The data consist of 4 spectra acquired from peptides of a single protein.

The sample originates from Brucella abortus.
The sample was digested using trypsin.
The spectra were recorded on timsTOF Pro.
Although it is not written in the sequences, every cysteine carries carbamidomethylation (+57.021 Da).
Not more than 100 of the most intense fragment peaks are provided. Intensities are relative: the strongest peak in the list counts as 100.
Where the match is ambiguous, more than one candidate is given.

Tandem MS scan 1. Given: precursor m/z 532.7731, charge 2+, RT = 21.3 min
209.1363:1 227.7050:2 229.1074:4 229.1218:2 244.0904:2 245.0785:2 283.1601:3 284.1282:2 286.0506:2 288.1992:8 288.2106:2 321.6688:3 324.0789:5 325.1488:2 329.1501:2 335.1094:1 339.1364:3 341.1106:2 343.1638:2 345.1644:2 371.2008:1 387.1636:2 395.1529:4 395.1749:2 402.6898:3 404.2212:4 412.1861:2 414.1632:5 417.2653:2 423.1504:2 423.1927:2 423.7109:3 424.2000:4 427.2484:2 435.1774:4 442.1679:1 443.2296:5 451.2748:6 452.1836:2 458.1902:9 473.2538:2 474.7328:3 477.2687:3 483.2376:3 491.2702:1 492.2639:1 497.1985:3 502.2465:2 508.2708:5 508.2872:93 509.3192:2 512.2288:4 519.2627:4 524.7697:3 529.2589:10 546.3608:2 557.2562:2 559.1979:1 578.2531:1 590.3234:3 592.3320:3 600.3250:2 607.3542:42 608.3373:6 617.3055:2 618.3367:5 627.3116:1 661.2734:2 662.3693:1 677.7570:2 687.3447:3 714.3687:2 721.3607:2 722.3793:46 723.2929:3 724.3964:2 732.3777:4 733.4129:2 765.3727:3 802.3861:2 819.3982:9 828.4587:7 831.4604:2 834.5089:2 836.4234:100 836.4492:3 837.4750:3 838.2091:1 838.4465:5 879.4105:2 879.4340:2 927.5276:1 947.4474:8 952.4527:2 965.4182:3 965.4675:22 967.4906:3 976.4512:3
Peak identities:
m/z 288.1992: y2
m/z 451.2748: y3
m/z 508.2872: y4
m/z 607.3542: y5
m/z 722.3793: y6
m/z 836.4234: y7
m/z 965.4675: y8
m/z 483.2376: y8 2+
m/z 229.1218: b2
m/z 343.1638: b3
m/z 458.1902: b4
m/z 557.2562: b5
m/z 491.2702: y4-NH3
m/z 590.3234: y5-NH3
m/z 819.3982: y7-NH3
m/z 947.4474: y8-H2O
m/z 474.7328: y8-NH3 2+
m/z 325.1488: b3-H2O
m/z 529.2589: a5
m/z 244.0904: int EN
Likeliest peptide: VENDVGYLR
ID confidence: 0.99
Other possibilities: none found

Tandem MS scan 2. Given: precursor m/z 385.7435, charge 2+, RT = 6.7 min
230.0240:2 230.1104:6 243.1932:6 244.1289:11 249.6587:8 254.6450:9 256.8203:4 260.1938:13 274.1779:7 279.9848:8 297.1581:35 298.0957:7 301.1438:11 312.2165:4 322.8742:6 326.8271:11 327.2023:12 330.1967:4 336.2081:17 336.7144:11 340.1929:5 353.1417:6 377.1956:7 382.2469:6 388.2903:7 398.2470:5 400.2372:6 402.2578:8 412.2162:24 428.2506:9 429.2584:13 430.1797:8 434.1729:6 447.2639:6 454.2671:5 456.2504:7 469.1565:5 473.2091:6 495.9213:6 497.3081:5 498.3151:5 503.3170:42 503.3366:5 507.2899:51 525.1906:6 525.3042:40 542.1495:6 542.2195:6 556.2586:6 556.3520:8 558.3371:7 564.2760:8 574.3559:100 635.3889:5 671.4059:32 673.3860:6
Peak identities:
m/z 260.1938: y2
m/z 388.2903: y3
m/z 503.3170: y4
m/z 574.3559: y5
m/z 671.4059: y6
m/z 336.2081: y6 2+
m/z 327.2023: y6-H2O 2+
m/z 412.2162: int PADK
m/z 428.2506: int ADKL
m/z 525.3042: int PADKL
Likeliest peptide: VPADKLK
ID confidence: 0.99
Other possibilities: none found

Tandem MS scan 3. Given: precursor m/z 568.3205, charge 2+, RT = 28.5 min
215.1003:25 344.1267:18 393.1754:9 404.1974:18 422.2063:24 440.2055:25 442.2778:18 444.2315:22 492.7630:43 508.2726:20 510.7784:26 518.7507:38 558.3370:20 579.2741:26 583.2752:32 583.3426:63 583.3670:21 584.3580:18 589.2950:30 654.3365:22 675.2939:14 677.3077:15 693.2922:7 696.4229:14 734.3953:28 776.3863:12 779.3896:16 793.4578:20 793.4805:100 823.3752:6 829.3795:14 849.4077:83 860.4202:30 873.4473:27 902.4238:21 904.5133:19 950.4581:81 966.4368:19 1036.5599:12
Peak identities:
m/z 583.3426: y5
m/z 696.4229: y6
m/z 793.4805: y7
m/z 1036.5599: y9
m/z 215.1003: b2
m/z 440.2055: b4
m/z 904.5133: y8-NH3
m/z 422.2063: b4-H2O
Likeliest peptide: VDQPLPPELK
ID confidence: 0.99
Other possibilities: none found

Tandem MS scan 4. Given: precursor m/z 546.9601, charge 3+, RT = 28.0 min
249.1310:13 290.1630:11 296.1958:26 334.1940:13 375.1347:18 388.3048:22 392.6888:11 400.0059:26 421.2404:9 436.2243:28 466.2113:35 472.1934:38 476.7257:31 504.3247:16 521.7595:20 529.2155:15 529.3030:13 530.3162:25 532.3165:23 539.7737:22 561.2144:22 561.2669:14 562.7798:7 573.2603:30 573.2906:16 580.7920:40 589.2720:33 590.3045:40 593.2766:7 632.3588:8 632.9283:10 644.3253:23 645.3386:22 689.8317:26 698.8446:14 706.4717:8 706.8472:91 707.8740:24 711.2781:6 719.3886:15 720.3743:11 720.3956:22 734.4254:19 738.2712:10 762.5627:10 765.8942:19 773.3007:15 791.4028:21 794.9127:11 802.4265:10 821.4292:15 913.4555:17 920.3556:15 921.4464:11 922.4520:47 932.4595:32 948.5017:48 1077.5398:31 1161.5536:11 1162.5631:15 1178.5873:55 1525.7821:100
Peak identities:
m/z 632.3588: y5
m/z 719.3886: y6
m/z 948.5017: y8
m/z 1077.5398: y9
m/z 1178.5873: y10
m/z 706.8472: y12 2+
m/z 1525.7821: y13
m/z 802.4265: y7-H2O
m/z 1161.5536: y10-NH3
m/z 580.7920: y10-H2O 2+
m/z 296.1958: b3-H2O
m/z 1162.5631: y10-NH3 isotope
Likeliest peptide: IISFTEQTSEDLKK
ID confidence: 0.99
Other possibilities: none found

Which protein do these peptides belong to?
Carboxyl-terminal protease (BruAb1_1816, Q57B53).

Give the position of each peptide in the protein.
VENDVGYLR (196-204), IISFTEQTSEDLKK (205-218), VPADKLK (227-233), VDQPLPPELK (366-375).

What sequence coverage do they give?
40 out of 442 residues (9%).